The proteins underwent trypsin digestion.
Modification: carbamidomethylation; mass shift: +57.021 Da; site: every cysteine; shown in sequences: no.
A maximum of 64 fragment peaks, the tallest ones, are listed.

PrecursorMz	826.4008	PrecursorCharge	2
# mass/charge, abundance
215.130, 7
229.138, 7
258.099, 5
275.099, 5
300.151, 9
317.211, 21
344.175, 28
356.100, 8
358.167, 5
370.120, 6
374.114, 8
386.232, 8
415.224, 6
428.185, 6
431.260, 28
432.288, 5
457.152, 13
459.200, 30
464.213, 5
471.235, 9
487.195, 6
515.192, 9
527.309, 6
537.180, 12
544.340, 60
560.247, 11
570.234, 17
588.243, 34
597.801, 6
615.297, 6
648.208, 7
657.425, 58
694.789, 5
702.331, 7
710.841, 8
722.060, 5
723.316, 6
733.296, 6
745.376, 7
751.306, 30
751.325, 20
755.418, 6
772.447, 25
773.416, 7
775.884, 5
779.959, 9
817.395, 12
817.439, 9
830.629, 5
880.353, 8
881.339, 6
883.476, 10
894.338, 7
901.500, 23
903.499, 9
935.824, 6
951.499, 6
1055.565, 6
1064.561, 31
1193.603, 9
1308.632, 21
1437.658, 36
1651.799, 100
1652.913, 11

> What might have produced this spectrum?
TIEDEYEDILNLGK 99%

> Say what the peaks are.
317.211 y3; 431.260 y4; 544.340 y5; 657.425 y6; 772.447 y7; 901.500 y8; 1064.561 y9; 1193.603 y10; 1308.632 y11; 1437.658 y12; 775.884 y13^2; 344.175 b3; 459.200 b4; 588.243 b5; 751.306 b6; 880.353 b7; 527.309 y5-NH3; 755.418 y7-NH3; 883.476 y8-H2O; 710.841 y12-NH3^2; 570.234 b5-H2O; 733.296 b6-H2O; 723.316 a6; 817.395 prec-H2O^2; 1651.799 prec; 374.114 int. EDE; 537.180 int. EDEY

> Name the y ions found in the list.
y3, y4, y5, y6, y7, y8, y9, y10, y11, y12 and y13.